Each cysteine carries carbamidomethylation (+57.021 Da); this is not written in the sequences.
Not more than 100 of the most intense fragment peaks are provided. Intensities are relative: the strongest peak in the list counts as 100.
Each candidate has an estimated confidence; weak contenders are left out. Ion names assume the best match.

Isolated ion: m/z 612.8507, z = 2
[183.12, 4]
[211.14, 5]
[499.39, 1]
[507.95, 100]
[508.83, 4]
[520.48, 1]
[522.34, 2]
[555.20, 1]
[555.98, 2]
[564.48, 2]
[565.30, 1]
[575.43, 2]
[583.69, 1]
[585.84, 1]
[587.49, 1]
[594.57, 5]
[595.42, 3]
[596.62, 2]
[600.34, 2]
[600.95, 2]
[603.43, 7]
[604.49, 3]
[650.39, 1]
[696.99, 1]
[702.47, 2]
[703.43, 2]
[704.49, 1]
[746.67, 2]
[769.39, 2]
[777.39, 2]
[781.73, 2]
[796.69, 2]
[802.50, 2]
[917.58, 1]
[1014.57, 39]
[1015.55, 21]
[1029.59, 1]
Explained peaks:
575.43: y5
703.43: y6 +Q
1014.57: y9 +PDV
507.95: y9(2+)
211.14: b2 +PI
522.34: b5 +PDV
650.39: b6 +Q
183.12: a2
704.49: y6 M+1
1015.55: y9 M+1
Likeliest peptide: PIPDVQSTLVR
Conf.: 99%
Calculated monoisotopic mass: 1223.6874 Da | Matched intensity: 76% | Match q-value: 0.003

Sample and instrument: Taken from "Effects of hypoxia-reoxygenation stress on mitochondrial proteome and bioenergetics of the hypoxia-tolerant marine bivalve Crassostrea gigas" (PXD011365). The sample material stems from Magallana gigas. The sample: material: gill mitochondria; extract: phosphoprotein-enriched mitochondrial proteins. Peptides were generated by digestion with trypsin. Expect fragment mass errors of up to 0.5 m/z.